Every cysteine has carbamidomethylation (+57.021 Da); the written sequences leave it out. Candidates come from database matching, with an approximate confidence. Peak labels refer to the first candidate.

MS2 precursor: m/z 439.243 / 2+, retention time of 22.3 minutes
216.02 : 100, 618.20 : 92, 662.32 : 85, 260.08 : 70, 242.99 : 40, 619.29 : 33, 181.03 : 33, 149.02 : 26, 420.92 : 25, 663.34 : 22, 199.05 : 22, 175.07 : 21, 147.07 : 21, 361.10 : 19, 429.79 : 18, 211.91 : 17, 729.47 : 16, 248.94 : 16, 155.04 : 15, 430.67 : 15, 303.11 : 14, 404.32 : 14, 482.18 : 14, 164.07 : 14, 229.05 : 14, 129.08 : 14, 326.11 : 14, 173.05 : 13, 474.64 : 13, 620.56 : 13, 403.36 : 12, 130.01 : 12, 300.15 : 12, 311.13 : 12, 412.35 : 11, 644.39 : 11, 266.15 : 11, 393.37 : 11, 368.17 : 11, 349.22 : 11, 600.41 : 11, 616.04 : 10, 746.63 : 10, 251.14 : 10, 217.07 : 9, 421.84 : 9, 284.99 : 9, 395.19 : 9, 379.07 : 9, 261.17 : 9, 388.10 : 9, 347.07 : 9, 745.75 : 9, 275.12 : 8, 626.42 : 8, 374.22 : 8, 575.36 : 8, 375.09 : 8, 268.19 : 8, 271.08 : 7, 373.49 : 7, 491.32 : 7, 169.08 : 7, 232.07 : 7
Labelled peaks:
216.02	b2
662.32	y6
663.34	y6 isotope
199.05	b2-NH3
175.07	y1
303.11	b3
284.99	b3-H2O
275.12	a3
575.36	y5
271.08	y2-NH3
491.32	b5
Suggested sequence: SQSTSVLR - 0.95
Elemental formula: C35H64N12O14; Calculated mass: 876.4665 Da; Explained intensity: 26%; Bonds covered: 4 of 7; Protein match: tRNA1(Val) (adenine(37)-N6)-methyltransferase (yfiC, Q8XA22); Protein positions: 2-9; Taxon: Escherichia coli; Order taken from the database: S1-Q2, T4-S5, V6-L7

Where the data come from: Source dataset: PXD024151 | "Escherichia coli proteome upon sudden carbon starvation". In terms of species, the sample is from Escherichia coli. For digestion, trypsin was used. Instrument: LTQ Orbitrap Elite, CID. Expect fragment mass errors of up to 0.5 m/z.